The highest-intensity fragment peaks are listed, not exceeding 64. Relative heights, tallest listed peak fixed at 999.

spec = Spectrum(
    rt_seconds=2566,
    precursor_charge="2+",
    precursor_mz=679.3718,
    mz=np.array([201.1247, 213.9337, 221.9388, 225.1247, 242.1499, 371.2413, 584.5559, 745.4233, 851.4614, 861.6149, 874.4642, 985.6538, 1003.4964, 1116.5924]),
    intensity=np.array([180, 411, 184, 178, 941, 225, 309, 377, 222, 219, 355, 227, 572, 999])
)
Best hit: LQIEESSK(+72.02)PVR, probability 0.70
Matched peaks: y3 +PVR (371.2413), y6 +SSK(+72.02) (745.4233), y7 +E (874.4642), y8 +E (1003.4964), y9 +I (1116.5924), b2 +LQ (242.1499), b2-NH3 (225.1247)

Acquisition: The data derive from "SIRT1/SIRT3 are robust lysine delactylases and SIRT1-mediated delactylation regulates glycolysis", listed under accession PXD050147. The origin of the sample is Homo sapiens. Sample details: strain: HepG2; material: cells; health: hepatoblastoma; genotype: wild type; extract: lysine lactylation peptide enrichment (pan anti-Kla). The proteins were cleaved with trypsin. For these measurements the instrument was Q Exactive HF and fragmentation was done by HCD.